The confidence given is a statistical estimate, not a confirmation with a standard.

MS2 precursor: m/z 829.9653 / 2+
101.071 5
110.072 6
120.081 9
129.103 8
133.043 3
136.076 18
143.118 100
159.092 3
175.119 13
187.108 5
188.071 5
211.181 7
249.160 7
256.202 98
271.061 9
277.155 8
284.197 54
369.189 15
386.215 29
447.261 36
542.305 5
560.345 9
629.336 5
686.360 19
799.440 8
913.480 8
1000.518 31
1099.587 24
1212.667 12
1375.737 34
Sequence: [+57.0215]-LIYLVSNLGSGVPNR
ID confidence: 70%
Could also be: n/a
Labelled peaks: 175.12 y(1); 386.22 y(3); 542.31 y(5); 629.34 y(6); 686.36 y(7); 799.44 y(8); 913.48 y(9); 1000.52 y(10); 1099.59 y(11); 1212.67 y(12); 1375.74 y(13); 284.20 b(2); 447.26 b(3); 560.35 b(4); 369.19 y(3)-NH3; 143.12 a(1); 256.20 a(2); 187.11 internal VS; 249.16 internal IY-CO; 277.16 internal IY; 136.08 imm(Y)

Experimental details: organism=Rattus norvegicus. Conditions of this sample: method: nanoLC-MS/MS, data-dependent acquisition, label-free. Protease for the digest: trypsin.